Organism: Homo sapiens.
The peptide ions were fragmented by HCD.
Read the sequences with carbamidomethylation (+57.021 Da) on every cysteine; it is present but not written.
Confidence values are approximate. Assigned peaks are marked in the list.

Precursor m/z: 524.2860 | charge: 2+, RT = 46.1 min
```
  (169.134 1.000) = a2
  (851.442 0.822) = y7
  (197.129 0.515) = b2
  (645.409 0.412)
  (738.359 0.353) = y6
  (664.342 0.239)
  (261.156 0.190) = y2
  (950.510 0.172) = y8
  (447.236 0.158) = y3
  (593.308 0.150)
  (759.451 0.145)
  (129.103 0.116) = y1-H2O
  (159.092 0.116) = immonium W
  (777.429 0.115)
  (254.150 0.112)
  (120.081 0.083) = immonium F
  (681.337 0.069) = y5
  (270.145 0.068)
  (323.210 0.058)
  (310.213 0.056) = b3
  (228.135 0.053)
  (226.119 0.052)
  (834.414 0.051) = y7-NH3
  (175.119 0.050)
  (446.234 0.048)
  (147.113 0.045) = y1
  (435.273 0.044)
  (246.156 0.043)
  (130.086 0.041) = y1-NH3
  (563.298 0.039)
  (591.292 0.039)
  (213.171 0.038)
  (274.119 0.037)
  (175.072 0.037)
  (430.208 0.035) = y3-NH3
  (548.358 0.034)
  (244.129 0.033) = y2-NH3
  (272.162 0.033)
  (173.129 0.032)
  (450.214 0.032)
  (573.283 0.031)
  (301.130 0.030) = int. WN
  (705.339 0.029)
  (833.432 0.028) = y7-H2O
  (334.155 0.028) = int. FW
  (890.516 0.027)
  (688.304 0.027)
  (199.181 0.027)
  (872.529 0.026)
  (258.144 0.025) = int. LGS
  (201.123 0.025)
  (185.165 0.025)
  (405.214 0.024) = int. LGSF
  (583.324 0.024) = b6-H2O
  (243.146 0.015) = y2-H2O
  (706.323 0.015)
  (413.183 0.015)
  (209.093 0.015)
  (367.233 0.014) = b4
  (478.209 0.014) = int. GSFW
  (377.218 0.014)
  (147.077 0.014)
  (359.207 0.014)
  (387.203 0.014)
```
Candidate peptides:
1) PVLGSFWNK (confidence 0.99)
Elemental formula: C51H74N12O12
Error: +2.4 ppm
Intensity explained: 65%
Species: Homo sapiens